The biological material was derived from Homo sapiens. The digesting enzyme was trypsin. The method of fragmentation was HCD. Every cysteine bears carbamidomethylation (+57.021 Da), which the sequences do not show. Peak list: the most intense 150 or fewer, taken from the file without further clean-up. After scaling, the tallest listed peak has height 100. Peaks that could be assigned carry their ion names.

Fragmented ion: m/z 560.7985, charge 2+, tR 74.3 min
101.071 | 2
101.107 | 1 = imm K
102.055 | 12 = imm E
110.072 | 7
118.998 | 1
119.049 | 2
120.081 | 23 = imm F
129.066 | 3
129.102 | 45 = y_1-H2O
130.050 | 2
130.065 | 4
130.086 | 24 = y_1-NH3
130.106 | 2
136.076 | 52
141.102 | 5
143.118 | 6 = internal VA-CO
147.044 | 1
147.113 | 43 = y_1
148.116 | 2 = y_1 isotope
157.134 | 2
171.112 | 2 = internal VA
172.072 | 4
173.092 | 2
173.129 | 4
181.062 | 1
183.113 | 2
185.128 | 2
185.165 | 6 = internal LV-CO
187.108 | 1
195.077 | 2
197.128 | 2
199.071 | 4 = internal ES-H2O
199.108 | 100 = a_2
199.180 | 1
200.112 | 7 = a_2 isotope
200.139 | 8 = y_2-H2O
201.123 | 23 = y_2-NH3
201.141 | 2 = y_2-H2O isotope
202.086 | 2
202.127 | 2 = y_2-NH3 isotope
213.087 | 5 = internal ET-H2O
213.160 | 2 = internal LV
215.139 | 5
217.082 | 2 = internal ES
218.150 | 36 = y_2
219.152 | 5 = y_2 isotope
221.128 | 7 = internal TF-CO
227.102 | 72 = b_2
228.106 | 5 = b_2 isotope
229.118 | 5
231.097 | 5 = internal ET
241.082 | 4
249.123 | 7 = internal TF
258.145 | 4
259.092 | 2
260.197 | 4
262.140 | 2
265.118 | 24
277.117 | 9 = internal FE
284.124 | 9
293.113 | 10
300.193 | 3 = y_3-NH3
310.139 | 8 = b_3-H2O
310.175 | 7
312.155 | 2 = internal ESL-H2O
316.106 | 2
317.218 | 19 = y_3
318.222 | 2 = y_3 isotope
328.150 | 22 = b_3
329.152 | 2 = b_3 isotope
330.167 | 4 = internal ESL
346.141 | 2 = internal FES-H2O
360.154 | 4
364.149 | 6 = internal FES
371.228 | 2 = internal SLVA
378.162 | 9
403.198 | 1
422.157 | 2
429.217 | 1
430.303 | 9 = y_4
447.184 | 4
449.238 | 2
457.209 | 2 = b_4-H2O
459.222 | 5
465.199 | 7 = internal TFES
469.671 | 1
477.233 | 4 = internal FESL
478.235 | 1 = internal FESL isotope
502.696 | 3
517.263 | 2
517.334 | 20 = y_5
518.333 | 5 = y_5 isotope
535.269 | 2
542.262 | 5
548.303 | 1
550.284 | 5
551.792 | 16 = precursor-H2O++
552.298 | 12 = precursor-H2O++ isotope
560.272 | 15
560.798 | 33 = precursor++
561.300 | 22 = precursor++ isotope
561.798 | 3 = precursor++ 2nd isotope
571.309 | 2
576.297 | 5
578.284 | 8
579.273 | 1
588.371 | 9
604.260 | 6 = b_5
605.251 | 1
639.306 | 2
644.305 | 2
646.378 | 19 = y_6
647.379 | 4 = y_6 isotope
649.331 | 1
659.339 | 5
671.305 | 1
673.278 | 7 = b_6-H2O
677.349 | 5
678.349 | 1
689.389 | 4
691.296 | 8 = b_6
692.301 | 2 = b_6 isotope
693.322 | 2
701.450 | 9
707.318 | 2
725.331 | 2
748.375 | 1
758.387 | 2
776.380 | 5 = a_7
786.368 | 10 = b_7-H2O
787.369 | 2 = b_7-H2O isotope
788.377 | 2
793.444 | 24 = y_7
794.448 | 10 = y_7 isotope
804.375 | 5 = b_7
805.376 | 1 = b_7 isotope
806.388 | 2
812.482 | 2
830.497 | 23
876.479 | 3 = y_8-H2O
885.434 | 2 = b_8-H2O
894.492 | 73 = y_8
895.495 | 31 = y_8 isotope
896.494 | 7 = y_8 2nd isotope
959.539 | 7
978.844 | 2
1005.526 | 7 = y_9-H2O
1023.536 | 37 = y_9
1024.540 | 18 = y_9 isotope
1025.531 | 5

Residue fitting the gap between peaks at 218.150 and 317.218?
The gap is 99.068, which matches valine (V), residue mass 99.068.

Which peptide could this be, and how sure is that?
  PETFESLVAK | 99%

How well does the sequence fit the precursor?
Error in ppm: +1.1 (calculated m/z 560.7979).

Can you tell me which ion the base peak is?
At m/z 199.108: a_2, corresponding to the first 2 residues (PE), charge 1+, minus CO.

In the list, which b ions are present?
b2, b3, b5, b6 and b7.